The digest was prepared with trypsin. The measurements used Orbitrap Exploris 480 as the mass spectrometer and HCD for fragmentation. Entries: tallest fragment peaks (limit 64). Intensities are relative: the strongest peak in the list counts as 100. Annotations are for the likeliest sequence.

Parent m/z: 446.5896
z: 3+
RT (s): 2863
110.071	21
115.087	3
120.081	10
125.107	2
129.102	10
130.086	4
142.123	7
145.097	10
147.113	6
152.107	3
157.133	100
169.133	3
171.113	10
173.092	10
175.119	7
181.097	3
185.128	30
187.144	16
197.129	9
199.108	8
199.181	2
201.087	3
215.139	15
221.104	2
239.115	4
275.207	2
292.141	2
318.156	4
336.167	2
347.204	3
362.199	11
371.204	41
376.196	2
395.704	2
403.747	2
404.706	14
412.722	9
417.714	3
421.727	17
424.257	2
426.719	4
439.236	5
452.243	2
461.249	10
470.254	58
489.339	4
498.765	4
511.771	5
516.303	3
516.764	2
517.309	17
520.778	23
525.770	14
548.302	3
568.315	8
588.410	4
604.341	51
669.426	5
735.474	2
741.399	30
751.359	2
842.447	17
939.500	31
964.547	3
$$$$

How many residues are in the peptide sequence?
It has 13 residues.

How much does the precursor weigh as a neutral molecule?
The neutral mass is 1336.747 Da, from (m/z − 1.00728) × 3.

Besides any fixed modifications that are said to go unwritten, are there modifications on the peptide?
No, there is none to report.

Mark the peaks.
157.133 [a2], 470.254 [y9++], 604.341 [y6], 371.204 [y7++], 939.500 [y9], 741.399 [y7], 185.128 [b2], 520.778 [y10++], 110.071 [Imm-H], 517.309 [y5], 842.447 [y8], 421.727 [y8++], 187.144 [LT-CO internal], 215.139 [LT internal], 362.199 [y7-H2O++], 173.092 [TA internal], 461.249 [y9-H2O++], 171.113 [GL internal], 145.097 [TA-CO internal], 412.722 [y8-H2O++], 197.129 [LT-H2O internal], 199.108 [TP internal], 568.315 [y11-H2O++], 175.119 [y1], 511.771 [y10-H2O++], 239.115 [TH internal], 318.156 [PTH-H2O internal], 181.097 [TP-H2O internal], 347.204 [y3], 336.167 [PTH internal], 221.104 [TH-H2O internal]

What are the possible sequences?
AILTPTHSGLTAR
Confidence in the match: confident, 99%

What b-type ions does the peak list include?
b2.

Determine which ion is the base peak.
The peak at m/z 157.133 is the ion a2, which here means the first 2 residues (AI), charge 1+, minus CO.